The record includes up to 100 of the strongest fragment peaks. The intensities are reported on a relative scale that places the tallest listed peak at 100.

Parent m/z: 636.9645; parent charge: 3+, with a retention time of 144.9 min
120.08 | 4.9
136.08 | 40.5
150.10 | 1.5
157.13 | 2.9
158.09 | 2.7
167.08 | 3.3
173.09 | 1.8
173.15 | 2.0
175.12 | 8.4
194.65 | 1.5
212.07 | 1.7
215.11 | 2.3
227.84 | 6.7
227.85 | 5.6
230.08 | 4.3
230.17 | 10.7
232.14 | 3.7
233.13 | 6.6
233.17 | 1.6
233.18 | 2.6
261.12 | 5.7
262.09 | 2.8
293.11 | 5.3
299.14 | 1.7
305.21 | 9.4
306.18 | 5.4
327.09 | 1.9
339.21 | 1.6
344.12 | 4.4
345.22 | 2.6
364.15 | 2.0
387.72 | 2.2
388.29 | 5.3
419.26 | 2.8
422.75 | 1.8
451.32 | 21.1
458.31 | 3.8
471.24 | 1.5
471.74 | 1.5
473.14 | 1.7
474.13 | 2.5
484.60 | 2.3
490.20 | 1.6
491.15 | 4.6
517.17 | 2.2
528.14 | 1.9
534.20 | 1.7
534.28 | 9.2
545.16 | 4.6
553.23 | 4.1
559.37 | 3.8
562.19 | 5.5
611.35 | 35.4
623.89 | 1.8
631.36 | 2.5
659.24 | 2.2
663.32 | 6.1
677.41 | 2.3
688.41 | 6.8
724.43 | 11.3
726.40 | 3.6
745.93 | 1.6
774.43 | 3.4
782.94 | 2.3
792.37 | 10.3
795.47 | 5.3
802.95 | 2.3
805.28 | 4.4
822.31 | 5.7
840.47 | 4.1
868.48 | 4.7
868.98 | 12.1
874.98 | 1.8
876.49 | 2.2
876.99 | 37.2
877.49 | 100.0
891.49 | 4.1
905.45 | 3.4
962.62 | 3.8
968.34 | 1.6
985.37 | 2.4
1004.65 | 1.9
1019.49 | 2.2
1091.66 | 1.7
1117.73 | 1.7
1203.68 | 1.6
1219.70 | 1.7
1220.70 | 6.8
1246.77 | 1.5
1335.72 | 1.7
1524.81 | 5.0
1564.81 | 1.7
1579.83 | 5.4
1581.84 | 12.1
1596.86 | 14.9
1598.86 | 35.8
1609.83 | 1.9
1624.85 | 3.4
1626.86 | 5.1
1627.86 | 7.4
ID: DNNM(ox)APYYEALC(cam)K(tmtpro) (prob. 99%)
PTMs: oxidation on M4, carbamidomethylation on C12 and a TMTpro tag on K13 | Monoisotopic mass: 1907.8718 Da | Mass error: -0.1 ppm | Explained intensity: 29% | Bond coverage: 11 of 12 | Neutral mass: 1907.872 Da
Fragment matches:
Y immonium 136.08
b_2-H2O 212.07
b_2 230.08
tag ion 305.21
y_2^2+ 306.18
b_3-NH3 327.09
b_3 344.12
YEA internal 364.15
y_1 451.32
b_4-H2O 473.14
b_4-NH3 474.13
b_4 491.15
a_5 534.20
b_5-NH3 545.16
PYYE internal 553.23
b_5 562.19
y_2 611.35
b_6 659.24
y_3 724.43
y_4 795.47
b_7-NH3 805.28
b_7 822.31
b_8-NH3 968.34
b_8 985.37

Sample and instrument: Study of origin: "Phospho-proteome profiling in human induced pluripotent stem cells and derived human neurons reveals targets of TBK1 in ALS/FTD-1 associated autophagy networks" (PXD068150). This one is from Homo sapiens. Sample details: method: TMTpro 18-plex, Orbitrap HCD MS2. The proteins underwent trypsin digestion. Peptide fragmentation: HCD.